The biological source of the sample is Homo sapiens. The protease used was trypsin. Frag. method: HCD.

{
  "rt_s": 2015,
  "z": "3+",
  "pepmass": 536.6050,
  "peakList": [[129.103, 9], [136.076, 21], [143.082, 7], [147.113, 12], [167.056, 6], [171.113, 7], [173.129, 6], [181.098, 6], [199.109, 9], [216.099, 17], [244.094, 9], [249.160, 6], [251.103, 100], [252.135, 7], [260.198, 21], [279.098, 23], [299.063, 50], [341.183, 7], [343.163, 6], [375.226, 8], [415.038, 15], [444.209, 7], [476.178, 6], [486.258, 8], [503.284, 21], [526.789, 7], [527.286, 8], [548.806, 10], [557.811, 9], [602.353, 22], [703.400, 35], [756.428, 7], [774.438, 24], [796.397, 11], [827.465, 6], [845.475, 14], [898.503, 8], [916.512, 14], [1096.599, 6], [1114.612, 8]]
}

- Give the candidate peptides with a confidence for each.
  DYSQPTAAATVQDIK - almost certain

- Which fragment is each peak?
  a2+ (251.10), y6+ (703.40), y7+ (774.44), b2+ (279.10), y5+ (602.35), y2+ (260.20), y4+ (503.28), imm. Y (136.08), int. SQ (216.10), y8+ (845.48), y9+ (916.51), y1+ (147.11), y11-H2O++ (548.81), int. PT (199.11), int. QD (244.09), y11++ (557.81), y1-H2O+ (129.10), y11+ (1114.61), y9-H2O+ (898.50), y3+ (375.23), y4-NH3+ (486.26), y7-H2O+ (756.43), int. PT-CO (171.11), int. PTAA (341.18), int. TVQD (444.21), int. AA (143.08), int. PT-H2O (181.10), y11-H2O+ (1096.60), b4-H2O+ (476.18), int. VQD (343.16), y8-H2O+ (827.47)

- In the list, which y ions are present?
  y1, y2, y3, y4, y5, y6, y7, y8, y9 and y11.

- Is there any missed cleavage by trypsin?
  Missed sites: 0.

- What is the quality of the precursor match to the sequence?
  Since the calculated m/z is 536.6019, the error works out to +5.8 ppm.